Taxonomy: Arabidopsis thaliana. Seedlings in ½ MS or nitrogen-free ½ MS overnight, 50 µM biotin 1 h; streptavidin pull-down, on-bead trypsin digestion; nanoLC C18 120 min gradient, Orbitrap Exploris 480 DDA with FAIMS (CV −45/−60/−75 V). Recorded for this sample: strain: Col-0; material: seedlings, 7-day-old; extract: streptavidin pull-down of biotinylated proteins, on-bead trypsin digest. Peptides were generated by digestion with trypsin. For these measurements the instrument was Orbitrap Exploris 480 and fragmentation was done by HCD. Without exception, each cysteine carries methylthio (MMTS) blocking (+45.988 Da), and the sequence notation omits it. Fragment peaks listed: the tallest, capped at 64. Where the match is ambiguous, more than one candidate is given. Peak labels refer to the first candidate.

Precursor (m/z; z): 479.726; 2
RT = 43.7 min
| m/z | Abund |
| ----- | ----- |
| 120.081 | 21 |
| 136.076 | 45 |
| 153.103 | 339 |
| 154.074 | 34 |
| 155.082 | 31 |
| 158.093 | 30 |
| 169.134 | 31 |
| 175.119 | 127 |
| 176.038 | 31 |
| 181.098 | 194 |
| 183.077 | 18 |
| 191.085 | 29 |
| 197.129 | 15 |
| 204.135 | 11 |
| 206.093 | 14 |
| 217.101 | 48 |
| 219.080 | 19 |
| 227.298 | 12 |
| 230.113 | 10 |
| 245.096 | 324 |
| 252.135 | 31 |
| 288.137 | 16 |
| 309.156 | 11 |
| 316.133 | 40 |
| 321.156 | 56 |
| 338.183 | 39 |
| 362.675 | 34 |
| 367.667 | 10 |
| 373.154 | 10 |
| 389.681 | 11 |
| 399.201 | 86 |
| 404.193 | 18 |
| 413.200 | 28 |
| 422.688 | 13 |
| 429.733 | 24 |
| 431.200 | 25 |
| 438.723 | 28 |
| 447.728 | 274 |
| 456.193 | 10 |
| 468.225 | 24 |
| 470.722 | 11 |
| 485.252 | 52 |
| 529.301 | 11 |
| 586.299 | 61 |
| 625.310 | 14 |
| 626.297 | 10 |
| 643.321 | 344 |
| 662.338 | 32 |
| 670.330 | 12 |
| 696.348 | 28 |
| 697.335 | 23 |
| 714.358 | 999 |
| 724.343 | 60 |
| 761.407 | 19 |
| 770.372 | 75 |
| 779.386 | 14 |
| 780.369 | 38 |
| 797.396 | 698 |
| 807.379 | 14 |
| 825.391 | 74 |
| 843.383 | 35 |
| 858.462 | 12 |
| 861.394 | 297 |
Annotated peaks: {"714.36": "y6", "797.40": "y7-CH4SO", "643.32": "y5", "245.10": "b2", "861.39": "y7", "447.73": "prec-CH4SO(2+)", "181.10": "b2-CH4SO", "175.12": "y1", "399.20": "y7-CH4SO(2+)", "586.30": "y4", "321.16": "y2-NH3", "485.25": "y3", "217.10": "a2", "136.08": "immonium Y", "316.13": "b3", "338.18": "y2", "843.38": "y7-H2O", "252.14": "b3-CH4SO", "158.09": "y1-NH3", "191.09": "int(M[+15.9949]A-CO)", "696.35": "y6-H2O", "431.20": "y7(2+)", "468.23": "y3-NH3", "697.34": "y6-NH3", "120.08": "immonium F", "219.08": "int(M[+15.9949]A)", "288.14": "a3", "625.31": "y5-H2O", "422.69": "y7-NH3(2+)", "470.72": "prec-H2O(2+)", "309.16": "b4-CH4SO", "626.30": "y5-NH3", "373.15": "b4", "230.11": "int(AGT)", "456.19": "b5-H2O"}
Candidates:
- PM[+15.9949]AGTFYR | 99%
Modified residues: oxidation on M2; Molecular formula: C43H63N11O12S; Matched intensity: 79%; Precursor neutral mass: 957.437 Da